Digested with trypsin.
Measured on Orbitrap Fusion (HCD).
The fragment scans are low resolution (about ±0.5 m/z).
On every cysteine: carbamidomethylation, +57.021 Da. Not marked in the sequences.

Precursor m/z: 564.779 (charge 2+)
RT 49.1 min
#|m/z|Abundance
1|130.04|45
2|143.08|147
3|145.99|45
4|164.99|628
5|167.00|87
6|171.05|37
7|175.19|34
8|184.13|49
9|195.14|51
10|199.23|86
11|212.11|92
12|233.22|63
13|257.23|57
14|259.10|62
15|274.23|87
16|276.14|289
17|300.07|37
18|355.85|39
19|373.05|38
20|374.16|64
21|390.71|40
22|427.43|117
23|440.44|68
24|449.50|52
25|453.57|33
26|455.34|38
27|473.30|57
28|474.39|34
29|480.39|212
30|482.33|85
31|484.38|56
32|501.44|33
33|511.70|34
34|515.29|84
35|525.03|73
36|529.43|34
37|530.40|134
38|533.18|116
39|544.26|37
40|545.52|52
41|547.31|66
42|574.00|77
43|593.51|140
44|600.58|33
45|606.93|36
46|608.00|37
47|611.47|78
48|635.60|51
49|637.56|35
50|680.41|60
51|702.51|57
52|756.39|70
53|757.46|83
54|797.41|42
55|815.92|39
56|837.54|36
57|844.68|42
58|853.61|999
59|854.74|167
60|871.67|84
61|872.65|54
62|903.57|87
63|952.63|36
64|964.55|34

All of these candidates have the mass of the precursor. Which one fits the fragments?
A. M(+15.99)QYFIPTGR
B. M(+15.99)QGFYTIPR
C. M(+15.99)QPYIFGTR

C, M(+15.99)QPYIFGTR.

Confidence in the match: high
Ion assignments:
175.19  y1
480.39  y4
593.51  y5
756.39  y6
853.61  y7
427.43  y7++
964.55  y8-NH3
482.33  y8-H2O++
259.10  b2-NH3
276.14  b2 or y2
854.74  y7 13C